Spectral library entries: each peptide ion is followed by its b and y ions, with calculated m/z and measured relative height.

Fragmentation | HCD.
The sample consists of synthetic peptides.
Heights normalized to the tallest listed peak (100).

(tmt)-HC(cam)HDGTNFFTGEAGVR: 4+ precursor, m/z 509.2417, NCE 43
175.119 <39> [y1]
264.134 <2> [b2++]
274.187 <4> [y2]
331.209 <29> [y3]
332.663 <17> [b3++]
367.229 <41> [b1]
390.176 <80> [b4++]
402.246 <67> [y4]
418.687 <55> [b5++]
469.211 <14> [b6++]
526.232 <100> [b7++]
527.260 <40> [b2]
531.289 <16> [y5]
588.310 <57> [y6]
599.767 <15> [b8++]
664.319 <19> [b3]
689.358 <60> [y7]
779.346 <10> [b4]
1051.458 <3> [b7]

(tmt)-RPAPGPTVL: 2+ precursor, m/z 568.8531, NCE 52
132.102 <21> [y1]
231.170 <17> [y2]
326.211 <34> [b4++]
332.218 <3> [y3]
354.721 <100> [b5++]
386.271 <82> [b1]
403.248 <56> [b6++]
429.271 <5> [y4]
453.772 <8> [b7++]
483.324 <13> [b2]
554.361 <25> [b3]
583.345 <9> [y6]
651.414 <8> [b4]
708.435 <48> [b5]
751.435 <1> [y8]
805.488 <3> [b6]
906.536 <2> [b7]

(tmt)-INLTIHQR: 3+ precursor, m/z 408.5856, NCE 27
175.119 <11> [y1]
220.622 <46> [y3++]
277.164 <14> [y4++]
303.178 <26> [y2]
327.688 <6> [y5++]
343.254 <10> [b1]
384.230 <2> [y6++]
440.236 <100> [y3]
457.297 <73> [b2]
461.290 <4> [b6++]
525.319 <2> [b7++]
553.320 <60> [y4]
570.381 <49> [b3]
654.368 <22> [y5]
671.429 <39> [b4]
784.513 <10> [b5]

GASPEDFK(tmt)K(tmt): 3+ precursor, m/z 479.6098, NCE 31
129.066 <10> [b2]
216.098 <9> [b3]
367.270 <16> [y2++]
376.276 <16> [y1]
440.805 <38> [y3++]
498.318 <85> [y4++]
562.839 <81> [y5++]
611.366 <100> [y6++]
654.882 <17> [y7++]

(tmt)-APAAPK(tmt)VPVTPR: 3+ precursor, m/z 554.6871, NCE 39
175.119 <20> [y1]
272.172 <20> [y2]
285.174 <2> [y5++]
301.207 <100> [b1]
373.219 <5> [y3]
398.260 <5> [b2]
469.297 <21> [b3]
472.288 <2> [y4]
497.826 <58> [b6++]
513.337 <1> [y7++]
540.334 <61> [b4]
547.360 <63> [b7++]
561.863 <52> [y8++]
569.341 <41> [y5]
595.887 <3> [b8++]
597.382 <21> [y9++]
632.901 <7> [y10++]
637.387 <2> [b5]
645.421 <16> [b9++]
668.409 <8> [y6]
681.427 <87> [y11++]
695.945 <11> [b10++]
744.471 <3> [b11++]
1025.667 <1> [y7]
1122.720 <8> [y8]
1193.757 <2> [y9]

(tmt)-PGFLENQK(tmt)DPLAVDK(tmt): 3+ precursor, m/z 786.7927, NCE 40
376.276 <100> [y1]
384.244 <16> [b2]
491.303 <25> [y2]
531.313 <24> [b3]
590.371 <15> [y3]
644.397 <13> [b4]
661.408 <20> [y4]
672.419 <2> [y8++]
686.903 <4> [b8++]
744.417 <33> [b9++]
773.440 <12> [b5]
792.943 <2> [b10++]
849.485 <4> [b11++]
871.545 <39> [y6]
885.004 <3> [b12++]
887.482 <6> [b6]
986.572 <3> [y7]
1015.541 <5> [b7]

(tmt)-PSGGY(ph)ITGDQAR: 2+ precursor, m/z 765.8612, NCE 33
175.119 <32> [y1]
246.156 <10> [y2]
327.223 <2> [b1]
374.215 <100> [y3]
414.255 <18> [b2]
471.276 <5> [b3]
489.242 <4> [y4]
528.298 <4> [b4]
546.263 <9> [y5]
647.311 <6> [y6]
760.395 <2> [y7]
771.328 <13> [b5]
884.412 <13> [b6]
985.459 <4> [b7]
1003.424 <1> [y8]
1042.481 <3> [b8]
1060.446 <4> [y9]
1117.467 <9> [y10]
1157.508 <30> [b9]
1204.499 <5> [y11]
1285.566 <4> [b10]
1356.603 <11> [b11]

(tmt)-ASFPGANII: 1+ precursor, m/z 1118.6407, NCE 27
301.207 <12> [b1]
388.239 <20> [b2]
535.308 <100> [b3]
584.340 <80> [y6]
632.361 <5> [b4]
689.382 <11> [b5]
731.409 <14> [y7]
760.419 <32> [b6]
818.441 <4> [y8]
874.462 <44> [b7]
987.546 <63> [b8]

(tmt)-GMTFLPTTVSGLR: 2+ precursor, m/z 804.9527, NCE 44
175.119 <94> [y1]
287.192 <78> [b1]
288.203 <13> [y2]
345.224 <14> [y3]
418.232 <54> [b2]
432.257 <14> [y4]
519.280 <80> [b3]
531.325 <9> [y5]
596.340 <1> [y11++]
632.373 <8> [y6]
666.348 <100> [b4]
733.420 <5> [y7]
779.432 <69> [b5]
830.473 <29> [y8]
943.557 <7> [y9]
977.533 <3> [b7]
1078.580 <1> [b8]
1090.625 <6> [y10]
1191.673 <5> [y11]
1322.714 <2> [y12]
1434.786 <4> [b12]

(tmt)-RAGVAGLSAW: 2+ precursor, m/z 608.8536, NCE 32
205.097 <84> [y1]
276.134 <28> [y2]
371.232 <12> [b6++]
427.774 <26> [b7++]
471.290 <100> [b8++]
506.809 <73> [b9++]
613.398 <9> [b4]
741.457 <18> [b6]
854.541 <34> [b7]
941.573 <33> [b8]
1012.610 <41> [b9]

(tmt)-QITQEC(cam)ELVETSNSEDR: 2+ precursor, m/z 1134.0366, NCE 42
175.119 <51> [y1]
290.146 <16> [y2]
358.229 <100> [b1]
419.188 <2> [y3]
471.313 <27> [b2]
506.221 <5> [y4]
572.361 <14> [b3]
620.263 <4> [y5]
700.419 <11> [b4]
707.295 <4> [y6]
808.343 <8> [y7]
829.462 <7> [b5]
937.386 <3> [y8]
989.492 <3> [b6]
1036.454 <2> [y9]
1118.535 <5> [b7]
1149.538 <2> [y10]

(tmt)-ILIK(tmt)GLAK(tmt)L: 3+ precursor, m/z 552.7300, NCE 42
343.254 <100> [b1]
456.338 <91> [b2]
463.844 <23> [b4++]
489.360 <30> [y2]
492.355 <23> [b5++]
544.384 <43> [y6++]
548.897 <25> [b6++]
560.397 <45> [y3]
569.422 <46> [b3]
584.415 <28> [b7++]
600.926 <57> [y7++]
657.468 <94> [y8++]
673.481 <17> [y4]
730.502 <63> [y5]
926.680 <3> [b4]
983.702 <4> [b5]
1087.760 <8> [y6]
1096.786 <4> [b6]
1167.823 <4> [b7]